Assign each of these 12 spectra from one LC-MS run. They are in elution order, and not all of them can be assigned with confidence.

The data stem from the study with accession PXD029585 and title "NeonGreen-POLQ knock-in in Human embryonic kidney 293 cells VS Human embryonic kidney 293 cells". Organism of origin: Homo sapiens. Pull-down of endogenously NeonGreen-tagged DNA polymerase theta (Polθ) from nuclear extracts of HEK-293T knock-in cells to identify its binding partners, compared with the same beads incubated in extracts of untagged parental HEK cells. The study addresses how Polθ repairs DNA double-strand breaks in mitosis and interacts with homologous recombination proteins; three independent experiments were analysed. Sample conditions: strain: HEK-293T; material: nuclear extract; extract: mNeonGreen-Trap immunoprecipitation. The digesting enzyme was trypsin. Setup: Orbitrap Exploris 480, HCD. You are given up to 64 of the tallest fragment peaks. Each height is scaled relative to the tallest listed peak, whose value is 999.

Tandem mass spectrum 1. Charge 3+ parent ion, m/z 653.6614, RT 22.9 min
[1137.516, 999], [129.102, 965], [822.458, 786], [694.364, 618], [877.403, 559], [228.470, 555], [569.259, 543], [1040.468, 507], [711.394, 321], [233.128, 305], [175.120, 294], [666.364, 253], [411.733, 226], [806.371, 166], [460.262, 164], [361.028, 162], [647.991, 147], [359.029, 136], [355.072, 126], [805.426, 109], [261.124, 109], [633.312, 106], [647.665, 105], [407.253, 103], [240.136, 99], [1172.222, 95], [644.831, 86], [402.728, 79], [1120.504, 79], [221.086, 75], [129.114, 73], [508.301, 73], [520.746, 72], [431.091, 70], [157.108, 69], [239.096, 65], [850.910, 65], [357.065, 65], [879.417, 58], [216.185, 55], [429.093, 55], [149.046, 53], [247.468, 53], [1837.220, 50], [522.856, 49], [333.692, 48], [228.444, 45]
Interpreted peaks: 877.403: y7; 1040.468: y8 +Y; 1137.516: y9 +P; 569.259: y9(2+); 633.312: y10(2+) +K; 407.253: b3 +RIH; 508.301: b4 +T; 694.364: b6 +GE; 822.458: b7 +K; 411.733: b7(2+); 460.262: b8(2+) +P; 129.102: y1-18; 1120.504: y9-17; 805.426: b7-17; 402.728: b7-18(2+); 129.114: a1; 647.665: prec-18(3+); 647.991: prec-17(3+); 233.128: int. PY-28; 261.124: int. PY
Best candidate: RIHTGEKPYQC[Dioxidation]KVCHK - 20%; or RIHTGEKPYQCKVC[Dioxidation]HK - 20%; or something unlisted - 60%
The fragments leave the site open.

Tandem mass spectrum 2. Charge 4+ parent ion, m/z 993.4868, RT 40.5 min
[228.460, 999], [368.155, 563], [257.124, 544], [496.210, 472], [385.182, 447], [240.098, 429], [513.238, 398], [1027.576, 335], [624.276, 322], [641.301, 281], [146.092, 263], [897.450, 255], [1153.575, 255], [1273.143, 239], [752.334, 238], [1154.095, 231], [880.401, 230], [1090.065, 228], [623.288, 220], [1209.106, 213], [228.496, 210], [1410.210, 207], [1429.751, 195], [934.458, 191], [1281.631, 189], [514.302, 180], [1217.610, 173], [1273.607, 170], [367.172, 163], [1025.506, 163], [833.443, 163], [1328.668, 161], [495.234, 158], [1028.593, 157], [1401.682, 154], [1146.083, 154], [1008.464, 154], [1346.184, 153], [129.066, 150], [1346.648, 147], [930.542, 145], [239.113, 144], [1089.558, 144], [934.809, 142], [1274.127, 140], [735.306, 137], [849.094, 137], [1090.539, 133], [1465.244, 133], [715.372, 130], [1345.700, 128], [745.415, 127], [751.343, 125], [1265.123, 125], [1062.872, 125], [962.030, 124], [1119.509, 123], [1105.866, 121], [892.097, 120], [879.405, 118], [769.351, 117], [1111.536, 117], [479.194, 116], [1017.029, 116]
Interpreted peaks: 745.415: y6; 930.542: y8 +GK; 1027.576: y9 +P; 514.302: y9(2+); 1429.751: y12 +TS[Formyl]W; 715.372: y12(2+); 833.443: y14(2+) +HV; 1089.558: y18(2+); 1153.575: y19(2+) +Q; 1217.610: y20(2+) +Q; 1281.631: y21(2+) +Q; 897.450: y22(3+) +Q; 1025.506: y25(3+) +QQQ; 257.124: b2 +QQ; 385.182: b3 +Q; 513.238: b4 +Q; 641.301: b5 +Q; 769.351: b6 +Q; 1017.029: y17-17(2+); 1209.106: y20-17(2+); 1273.143: y21-17(2+); 1465.244: y24-17(2+); 239.113: b2-18; 240.098: b2-17; 367.172: b3-18; 368.155: b3-17; 495.234: b4-18; 496.210: b4-17; 623.288: b5-18; 624.276: b5-17; 751.343: b6-18; 752.334: b6-17; 879.405: b7-18; 880.401: b7-17; 1008.464: b8-17; 1090.065: y18(2+) M+1
Best candidate: QQQQQQQQQQQQQQQQQQHVTS[Formyl]WPGKQVETLR - 60%; or QQQQQQQQQQQQQQQQQQHVT[Formyl]SWPGKQVETLR - 25%
The fragments leave the site open.
Protein's organism: Homo sapiens

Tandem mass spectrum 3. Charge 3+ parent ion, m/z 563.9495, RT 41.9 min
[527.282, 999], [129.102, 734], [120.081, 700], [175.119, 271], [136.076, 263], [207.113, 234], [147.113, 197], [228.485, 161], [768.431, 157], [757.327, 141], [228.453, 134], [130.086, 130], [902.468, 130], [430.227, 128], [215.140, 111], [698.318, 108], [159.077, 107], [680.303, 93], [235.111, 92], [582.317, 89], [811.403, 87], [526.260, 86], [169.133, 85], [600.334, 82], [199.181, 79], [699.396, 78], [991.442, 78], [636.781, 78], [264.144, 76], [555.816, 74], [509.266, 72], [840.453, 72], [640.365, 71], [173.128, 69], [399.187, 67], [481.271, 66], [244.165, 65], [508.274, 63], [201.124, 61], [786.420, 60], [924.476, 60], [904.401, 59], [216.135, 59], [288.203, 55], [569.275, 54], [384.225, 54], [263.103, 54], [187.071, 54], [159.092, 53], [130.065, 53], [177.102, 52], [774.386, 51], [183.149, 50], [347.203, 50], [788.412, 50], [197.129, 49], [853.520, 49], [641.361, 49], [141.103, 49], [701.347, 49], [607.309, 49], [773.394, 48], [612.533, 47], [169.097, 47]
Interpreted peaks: 147.113: y1 +K; 430.227: y4 +PS[Formyl]A; 527.282: y5 +P; 264.144: y5(2+); 757.327: y7 +DD; 904.401: y8 +F; 991.442: y9 +S; 600.334: b6; 699.396: b7 +V; 786.420: b8 +S; 129.102: y1-18; 130.086: y1-17; 201.124: y2-17; 509.266: y5-18; 141.103: b3-18(2+); 481.271: b5-18; 582.317: b6-18; 768.431: b8-18; 159.077: int. GE-28; 187.071: int. GE; 263.103: int. FD; 120.081: Imm-F
Best candidate: LKGEATVSFDDPPS[Formyl]AK - 40%; or something unlisted - 60%

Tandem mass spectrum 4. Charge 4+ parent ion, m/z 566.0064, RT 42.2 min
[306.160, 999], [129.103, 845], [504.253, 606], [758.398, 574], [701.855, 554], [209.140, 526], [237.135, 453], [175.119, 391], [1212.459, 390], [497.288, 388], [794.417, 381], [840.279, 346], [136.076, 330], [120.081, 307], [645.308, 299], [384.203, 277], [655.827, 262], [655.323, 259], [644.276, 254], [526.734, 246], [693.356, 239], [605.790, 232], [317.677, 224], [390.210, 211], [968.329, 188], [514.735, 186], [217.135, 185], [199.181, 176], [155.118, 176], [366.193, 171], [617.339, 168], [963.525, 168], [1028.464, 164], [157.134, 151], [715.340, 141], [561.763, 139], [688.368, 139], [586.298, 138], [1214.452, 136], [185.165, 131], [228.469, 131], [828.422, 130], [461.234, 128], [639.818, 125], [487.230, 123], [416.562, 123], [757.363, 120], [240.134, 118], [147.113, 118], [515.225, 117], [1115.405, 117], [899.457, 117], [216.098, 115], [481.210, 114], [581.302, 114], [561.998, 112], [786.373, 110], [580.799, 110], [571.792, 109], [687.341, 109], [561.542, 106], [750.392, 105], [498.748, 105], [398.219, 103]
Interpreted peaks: 175.119: y1 +R; 840.279: y7; 1115.405: y9 +FQ; 1212.459: y10 +P; 237.135: b2 +HV; 384.203: b3 +F; 497.288: b4 +I; 317.677: b5(2+) +H; 461.234: b8(2+) +TGE; 366.193: b3-18; 209.140: a2; 398.219: int. FIH; 120.081: Imm-F
Best candidate: HVFIHTGEKPFQCS[Dehydrated]QCDM[Oxidation]R - 45%; or HVFIHTGEKPFQCSQCD[Dehydrated]M[Oxidation]R - 40%; or something unlisted - 15%
The fragments leave the site open.
Protein's organism: Homo sapiens

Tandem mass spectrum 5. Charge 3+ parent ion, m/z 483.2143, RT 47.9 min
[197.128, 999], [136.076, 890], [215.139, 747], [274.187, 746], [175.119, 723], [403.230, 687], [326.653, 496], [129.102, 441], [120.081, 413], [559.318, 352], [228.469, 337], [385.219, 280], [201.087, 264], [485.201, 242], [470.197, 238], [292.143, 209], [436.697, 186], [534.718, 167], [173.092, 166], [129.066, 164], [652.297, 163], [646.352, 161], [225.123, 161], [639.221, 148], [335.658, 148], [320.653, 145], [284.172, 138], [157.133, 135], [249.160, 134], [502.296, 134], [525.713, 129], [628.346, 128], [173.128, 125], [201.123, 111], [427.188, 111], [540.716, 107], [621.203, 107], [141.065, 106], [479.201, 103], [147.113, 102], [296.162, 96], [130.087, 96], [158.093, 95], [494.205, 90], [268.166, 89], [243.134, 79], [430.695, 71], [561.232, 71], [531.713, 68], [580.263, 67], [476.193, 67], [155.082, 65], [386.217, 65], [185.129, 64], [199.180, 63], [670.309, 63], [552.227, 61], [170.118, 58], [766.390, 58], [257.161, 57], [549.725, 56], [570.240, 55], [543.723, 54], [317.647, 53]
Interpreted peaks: 175.119: y1 +R; 274.187: y2 +V; 427.188: y3 +E[Cation:Al]; 292.143: y5(2+) +GV; 670.309: y6 +S; 335.658: y6(2+); 243.134: b2 +EL; 158.093: y1-17; 257.161: y2-17; 652.297: y6-18; 326.653: y6-18(2+); 436.697: y8-18(2+); 494.205: y9-18(2+); 225.123: b2-18; 296.162: b3-18; 215.139: a2; 136.076: Imm-Y
Best candidate: ELAEDGYSGVEVR with an aluminium ion in place of three protons (+23.958 Da); the site is not settled - 90%
Protein's organism: Homo sapiens

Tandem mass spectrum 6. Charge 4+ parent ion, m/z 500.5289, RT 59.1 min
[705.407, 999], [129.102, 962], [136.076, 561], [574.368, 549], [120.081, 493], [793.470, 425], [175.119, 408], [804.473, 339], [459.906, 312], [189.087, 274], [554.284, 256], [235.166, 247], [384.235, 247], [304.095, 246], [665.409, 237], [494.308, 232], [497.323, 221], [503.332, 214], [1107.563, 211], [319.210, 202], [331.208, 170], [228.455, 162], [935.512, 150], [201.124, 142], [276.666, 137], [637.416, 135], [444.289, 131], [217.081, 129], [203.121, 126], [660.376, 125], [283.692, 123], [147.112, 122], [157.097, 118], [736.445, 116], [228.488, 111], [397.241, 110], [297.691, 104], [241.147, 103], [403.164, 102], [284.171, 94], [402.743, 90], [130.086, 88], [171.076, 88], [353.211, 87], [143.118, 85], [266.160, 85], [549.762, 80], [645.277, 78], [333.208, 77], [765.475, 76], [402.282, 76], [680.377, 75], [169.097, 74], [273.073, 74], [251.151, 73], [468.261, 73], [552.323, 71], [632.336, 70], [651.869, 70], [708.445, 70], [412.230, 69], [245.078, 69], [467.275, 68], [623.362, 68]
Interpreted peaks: 147.112: y1 +K; 503.332: y4 +T[Formyl]VK; 574.368: y5 +A; 705.407: y6 +M; 353.211: y6(2+); 804.473: y7 +V; 402.743: y7(2+); 935.512: y8 +M; 468.261: y8(2+); 1107.563: y10 +GD; 554.284: y10(2+); 632.336: y12(2+) +GV; 384.235: b3 +LNR; 497.323: b4 +L; 297.691: b5(2+) +P; 665.409: b6 +A; 333.208: b6(2+); 736.445: b7 +A; 793.470: b8 +G; 397.241: b8(2+); 129.102: y1-18; 130.086: y1-17; 637.416: a6; 765.475: a8; 403.164: int. VGDM
Best candidate: LNRLPAAGVGDMVMAT[Formyl]VKK - 85%; or something unlisted - 15%
PTMs: formylation on T16
Formula: C86H151N25O25S2
Theoretical neutral mass: 1998.0754 Da
Intensity explained: 51%
Protein's organism: Homo sapiens

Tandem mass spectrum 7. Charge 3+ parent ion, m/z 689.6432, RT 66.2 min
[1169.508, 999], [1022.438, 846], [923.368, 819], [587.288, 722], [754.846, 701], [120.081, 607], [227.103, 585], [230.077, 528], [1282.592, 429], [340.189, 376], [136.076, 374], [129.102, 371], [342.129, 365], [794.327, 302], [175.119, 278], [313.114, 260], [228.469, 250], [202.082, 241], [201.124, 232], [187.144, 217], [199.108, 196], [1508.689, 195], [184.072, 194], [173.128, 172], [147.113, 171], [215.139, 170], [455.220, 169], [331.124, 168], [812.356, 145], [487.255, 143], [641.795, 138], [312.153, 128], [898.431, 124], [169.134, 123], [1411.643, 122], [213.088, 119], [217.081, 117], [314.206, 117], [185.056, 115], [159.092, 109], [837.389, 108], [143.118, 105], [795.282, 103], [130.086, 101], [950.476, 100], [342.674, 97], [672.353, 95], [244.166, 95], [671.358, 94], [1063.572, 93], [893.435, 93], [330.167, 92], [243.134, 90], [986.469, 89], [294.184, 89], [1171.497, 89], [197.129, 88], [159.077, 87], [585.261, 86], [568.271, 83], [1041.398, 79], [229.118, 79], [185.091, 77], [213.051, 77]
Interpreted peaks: 147.113: y1 +K; 1282.592: y11; 641.795: y11(2+); 1411.643: y12 +E; 1508.689: y13 +P; 754.846: y13(2+); 812.356: y14(2+) +D; 230.077: b2 +ND; 331.124: b3 +T; 129.102: y1-18; 130.086: y1-17; 213.051: b2-17; 313.114: b3-18; 202.082: a2; 312.153: int. DTL-18; 330.167: int. DTL; 342.129: int. DPE; 120.081: Imm-F
Best candidate: NDTLDPEPFVDCKECGR[Deamidated]K - 35%; or something unlisted - 65%

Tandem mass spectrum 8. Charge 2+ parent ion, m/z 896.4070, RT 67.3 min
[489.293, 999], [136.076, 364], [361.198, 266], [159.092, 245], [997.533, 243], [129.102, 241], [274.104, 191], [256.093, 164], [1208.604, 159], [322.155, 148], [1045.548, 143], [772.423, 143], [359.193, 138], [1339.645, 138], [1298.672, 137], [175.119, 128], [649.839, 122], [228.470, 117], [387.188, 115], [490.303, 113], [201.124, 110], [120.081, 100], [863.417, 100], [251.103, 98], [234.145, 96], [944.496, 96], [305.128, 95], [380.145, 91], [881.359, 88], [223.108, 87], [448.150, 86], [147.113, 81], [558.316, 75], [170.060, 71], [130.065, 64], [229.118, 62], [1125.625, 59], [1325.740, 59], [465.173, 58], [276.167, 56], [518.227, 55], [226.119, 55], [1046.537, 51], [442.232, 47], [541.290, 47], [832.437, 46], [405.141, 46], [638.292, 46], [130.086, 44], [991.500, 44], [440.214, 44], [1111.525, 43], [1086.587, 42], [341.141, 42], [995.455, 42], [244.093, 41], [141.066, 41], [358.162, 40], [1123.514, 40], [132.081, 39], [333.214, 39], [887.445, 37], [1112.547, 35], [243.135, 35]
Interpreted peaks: 147.113: y1 +K; 489.293: y3 +WR; 1111.525: y9; 274.104: b3 +GTD; 387.188: b4 +I; 518.227: b5 +M; 129.102: y1-18; 130.086: y1-17; 141.066: b2-18; 256.093: b3-18; 359.193: a4; 136.076: Imm-Y; 159.092: Imm-W
Best candidate: GTDIMYTGTLDC[Dioxidation]WRK - 20%; or GTDIMYTGTLDCW[Dioxidation]RK - 15%; or something unlisted - 65%
The fragments leave the site open.

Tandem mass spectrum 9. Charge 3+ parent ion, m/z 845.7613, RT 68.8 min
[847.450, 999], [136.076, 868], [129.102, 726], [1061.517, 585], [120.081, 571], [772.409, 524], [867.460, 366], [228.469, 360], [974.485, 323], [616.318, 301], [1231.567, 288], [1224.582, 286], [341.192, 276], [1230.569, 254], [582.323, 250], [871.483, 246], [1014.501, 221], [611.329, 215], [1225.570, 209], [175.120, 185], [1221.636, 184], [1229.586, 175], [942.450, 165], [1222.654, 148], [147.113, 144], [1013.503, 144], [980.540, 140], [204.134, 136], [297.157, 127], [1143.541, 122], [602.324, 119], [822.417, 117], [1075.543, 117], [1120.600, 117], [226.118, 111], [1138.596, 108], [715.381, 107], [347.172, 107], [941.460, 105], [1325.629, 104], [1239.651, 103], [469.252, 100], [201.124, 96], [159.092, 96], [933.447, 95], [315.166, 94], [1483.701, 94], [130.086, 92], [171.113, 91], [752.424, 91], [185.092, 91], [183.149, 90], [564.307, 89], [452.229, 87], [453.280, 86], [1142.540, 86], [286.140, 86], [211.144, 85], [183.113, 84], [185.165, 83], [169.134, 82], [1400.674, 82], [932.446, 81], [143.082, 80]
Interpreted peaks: 147.113: y1 +K; 204.134: y2 +G; 341.192: y3 +H; 616.318: y5 +FQ; 715.381: y6 +V; 772.409: y7 +G; 871.483: y8 +V; 974.485: y9 +C; 1061.517: y10 +S; 1224.582: y11 +Y; 1325.629: y12 +T; 1483.701: y14 +GT; 941.460: y18(2+); 469.252: b5; 129.102: y1-18; 130.086: y1-17; 452.229: b5-17; 226.118: int. GPA; 286.140: int. GID; 120.081: Imm-F; 136.076: Imm-Y
Best candidate: SARGPAIGIDLGTTYSCVGVFQHGK as its M+1 isotope - 90%
PTMs: none
Formula: C111H176N32O34S
Theoretical neutral mass: 2533.2747 Da
Intensity explained: 46%
Protein's organism: Homo sapiens

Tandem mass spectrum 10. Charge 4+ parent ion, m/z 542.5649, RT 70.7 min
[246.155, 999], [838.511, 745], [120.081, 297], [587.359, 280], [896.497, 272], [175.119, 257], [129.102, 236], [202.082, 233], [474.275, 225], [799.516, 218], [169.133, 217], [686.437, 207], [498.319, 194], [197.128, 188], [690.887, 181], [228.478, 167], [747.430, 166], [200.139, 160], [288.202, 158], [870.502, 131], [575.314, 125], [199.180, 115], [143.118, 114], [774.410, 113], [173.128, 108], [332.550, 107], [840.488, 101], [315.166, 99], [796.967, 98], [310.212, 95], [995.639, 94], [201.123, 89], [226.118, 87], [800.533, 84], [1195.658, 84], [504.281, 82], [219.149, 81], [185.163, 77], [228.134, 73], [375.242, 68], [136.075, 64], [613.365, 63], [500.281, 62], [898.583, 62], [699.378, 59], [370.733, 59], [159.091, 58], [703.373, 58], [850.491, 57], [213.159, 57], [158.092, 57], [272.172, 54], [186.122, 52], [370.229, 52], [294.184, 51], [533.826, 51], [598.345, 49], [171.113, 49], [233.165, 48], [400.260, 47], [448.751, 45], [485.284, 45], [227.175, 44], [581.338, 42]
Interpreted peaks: 175.119: y1 +R; 272.172: y2 +P; 500.281: y4 +S[Formyl]L; 613.365: y5 +I; 896.497: y7 +PW; 448.751: y7(2+); 1195.658: y10 +GNK; 690.887: y12(2+) +GK; 747.430: y13(2+) +I; 796.967: y14(2+) +V; 870.502: y15(2+) +F; 201.123: b2 +LS; 315.166: b3 +N; 575.314: b5 +IF; 158.092: y1-17; 504.281: y8-17(2+); 173.128: a2; 120.081: Imm-F; 159.091: Imm-W
Best candidate: LSNIFVIGKGNKPWIS[Formyl]LPR - 85%; or something unlisted - 15%
PTMs: formylation on S16
Formula: C102H163N27O25
Theoretical neutral mass: 2166.2313 Da
Intensity explained: 27%
Protein's organism: Homo sapiens

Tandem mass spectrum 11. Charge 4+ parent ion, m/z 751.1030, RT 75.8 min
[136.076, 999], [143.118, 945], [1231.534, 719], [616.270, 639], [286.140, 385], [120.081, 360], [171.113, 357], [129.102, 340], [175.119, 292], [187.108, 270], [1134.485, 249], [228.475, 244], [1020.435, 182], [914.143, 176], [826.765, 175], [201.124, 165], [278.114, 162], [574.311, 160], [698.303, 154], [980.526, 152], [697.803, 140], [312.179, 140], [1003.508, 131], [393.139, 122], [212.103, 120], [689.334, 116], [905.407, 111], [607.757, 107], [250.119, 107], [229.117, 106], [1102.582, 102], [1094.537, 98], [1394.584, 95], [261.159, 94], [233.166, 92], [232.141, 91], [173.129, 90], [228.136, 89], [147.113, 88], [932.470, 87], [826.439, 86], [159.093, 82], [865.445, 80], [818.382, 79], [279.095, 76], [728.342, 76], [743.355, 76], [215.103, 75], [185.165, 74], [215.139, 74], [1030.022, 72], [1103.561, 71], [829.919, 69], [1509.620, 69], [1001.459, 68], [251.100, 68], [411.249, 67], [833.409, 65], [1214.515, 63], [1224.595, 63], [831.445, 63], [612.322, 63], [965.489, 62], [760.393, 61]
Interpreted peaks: 175.119: y1 +R; 312.179: y2 +H; 411.249: y3 +V; 574.311: y4 +Y; 689.334: y5 +D; 818.382: y6 +E; 905.407: y7 +S; 1020.435: y8 +S[Formyl]; 1134.485: y9 +N; 1231.534: y10 +P; 616.270: y10(2+); 1394.584: y11 +Y; 697.803: y11(2+); 1509.620: y12 +D; 171.113: b2 +GL; 286.140: b3 +D; 728.342: b7; 1003.508: b9 +KF; 1102.582: b10 +V; 1214.515: y10-17; 607.757: y10-17(2+); 143.118: a2; 187.108: int. DV-28; 201.124: int. LD-28; 212.103: int. PN; 215.103: int. DV; 228.136: int. IN; 229.117: int. LD; 250.119: int. NY-28; 251.100: int. YD-28; 278.114: int. NY; 279.095: int. YD; 393.139: int. NYD; 120.081: Imm-F; 136.076: Imm-Y; 698.303: y11(2+) M+1
Best candidate: GLDVEDVKFVINYDYPNS[Formyl]SEDYVHR - 80%; or GLDVEDVKFVINYDYPNSS[Formyl]EDYVHR - 5%
The fragments leave the site open.
Protein's organism: Homo sapiens

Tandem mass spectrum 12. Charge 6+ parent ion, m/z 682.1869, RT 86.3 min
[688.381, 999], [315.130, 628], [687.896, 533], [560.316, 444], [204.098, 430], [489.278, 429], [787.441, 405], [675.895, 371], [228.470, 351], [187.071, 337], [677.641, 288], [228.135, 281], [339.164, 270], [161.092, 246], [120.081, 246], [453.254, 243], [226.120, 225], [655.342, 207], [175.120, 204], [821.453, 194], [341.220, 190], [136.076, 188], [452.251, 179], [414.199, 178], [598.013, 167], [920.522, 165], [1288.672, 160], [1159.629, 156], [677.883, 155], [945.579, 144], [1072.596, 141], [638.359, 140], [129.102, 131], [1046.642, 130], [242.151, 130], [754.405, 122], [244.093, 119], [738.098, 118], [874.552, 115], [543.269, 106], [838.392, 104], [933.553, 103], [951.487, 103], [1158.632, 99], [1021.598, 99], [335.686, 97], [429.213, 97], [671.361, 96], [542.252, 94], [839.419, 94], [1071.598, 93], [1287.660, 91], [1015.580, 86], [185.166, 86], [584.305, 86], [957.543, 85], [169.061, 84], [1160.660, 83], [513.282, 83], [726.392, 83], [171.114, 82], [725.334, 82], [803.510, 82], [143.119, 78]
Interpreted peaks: none
Best candidate: no confident match